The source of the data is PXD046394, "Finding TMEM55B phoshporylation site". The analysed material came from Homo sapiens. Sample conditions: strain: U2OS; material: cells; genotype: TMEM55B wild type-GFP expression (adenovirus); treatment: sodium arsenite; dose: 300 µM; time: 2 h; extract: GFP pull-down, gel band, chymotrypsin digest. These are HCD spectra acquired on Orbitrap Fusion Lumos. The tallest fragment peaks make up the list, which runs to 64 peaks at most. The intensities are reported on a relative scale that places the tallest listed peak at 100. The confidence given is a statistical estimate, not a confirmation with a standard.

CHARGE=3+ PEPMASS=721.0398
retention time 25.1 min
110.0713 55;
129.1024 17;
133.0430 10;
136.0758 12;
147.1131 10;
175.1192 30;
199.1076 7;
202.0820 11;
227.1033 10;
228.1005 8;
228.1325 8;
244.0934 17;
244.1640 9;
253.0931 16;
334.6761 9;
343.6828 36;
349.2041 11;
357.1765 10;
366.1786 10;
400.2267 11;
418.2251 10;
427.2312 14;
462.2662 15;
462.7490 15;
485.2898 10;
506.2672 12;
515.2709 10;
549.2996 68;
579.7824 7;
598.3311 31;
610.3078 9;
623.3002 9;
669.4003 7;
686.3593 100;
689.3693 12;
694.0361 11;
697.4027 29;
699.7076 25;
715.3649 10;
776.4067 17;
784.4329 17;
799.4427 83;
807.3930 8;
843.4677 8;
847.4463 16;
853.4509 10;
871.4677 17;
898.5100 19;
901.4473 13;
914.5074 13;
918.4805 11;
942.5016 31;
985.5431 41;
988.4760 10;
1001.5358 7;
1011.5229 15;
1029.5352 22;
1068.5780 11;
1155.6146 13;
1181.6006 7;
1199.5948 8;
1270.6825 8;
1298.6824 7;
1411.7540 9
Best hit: RPGTSVVSSASM[Oxidation]SVLHSSSLR
Estimated probability: 99%
Modified residues: oxidation on M12 | Monoisotopic mass: 2160.0957 Da | Precursor mass error: +0.9 ppm | Share of listed intensity explained: 73% | Bond coverage: 13 of 20 | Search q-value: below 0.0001 | Protein match: Ankyrin repeat and IBR domain-containing protein 1 (ANKIB1, Q9P2G1) | Position in protein: 809-829 | Protein's organism: Homo sapiens | Precursor neutral mass: 2160.098 Da
Assignments:
110.0713 55 "imm(H)";
129.1024 17 "unknown";
133.0430 10 "unknown";
136.0758 12 "unknown";
147.1131 10 "unknown";
175.1192 30 "y1+";
199.1076 7 "unknown";
202.0820 11 "unknown";
227.1033 10 "unknown";
228.1005 8 "unknown";
228.1325 8 "unknown";
244.0934 17 "unknown";
244.1640 9 "unknown";
253.0931 16 "unknown";
334.6761 9 "y6-H2O++";
343.6828 36 "y6++";
349.2041 11 "b7++";
357.1765 10 "unknown";
366.1786 10 "unknown";
400.2267 11 "y7++";
418.2251 10 "unknown";
427.2312 14 "b9-H2O++";
462.2662 15 "y4+";
462.7490 15 "b10-H2O++";
485.2898 10 "unknown";
506.2672 12 "b11-H2O++";
515.2709 10 "b11++";
549.2996 68 "y5+";
579.7824 7 "b12-H2O++";
598.3311 31 "b6+";
610.3078 9 "y11++";
623.3002 9 "b13-H2O++";
669.4003 7 "a7+";
686.3593 100 "y6+";
689.3693 12 "unknown";
694.0361 11 "unknown";
697.4027 29 "b7+";
699.7076 25 "parent-CH4SO+++";
715.3649 10 "parent-NH3+++";
776.4067 17 "unknown";
784.4329 17 "b8+";
799.4427 83 "y7+";
807.3930 8 "unknown";
843.4677 8 "a9+";
847.4463 16 "unknown";
853.4509 10 "b9-H2O+";
871.4677 17 "b9+";
898.5100 19 "y8+";
901.4473 13 "unknown";
914.5074 13 "a10+";
918.4805 11 "unknown";
942.5016 31 "b10+";
985.5431 41 "y9+";
988.4760 10 "unknown";
1001.5358 7 "a11+";
1011.5229 15 "b11-H2O+";
1029.5352 22 "b11+";
1068.5780 11 "y10-CH4SO+";
1155.6146 13 "y11-CH4SO+";
1181.6006 7 "unknown";
1199.5948 8 "unknown";
1270.6825 8 "unknown";
1298.6824 7 "unknown";
1411.7540 9 "b15-CH4SO+"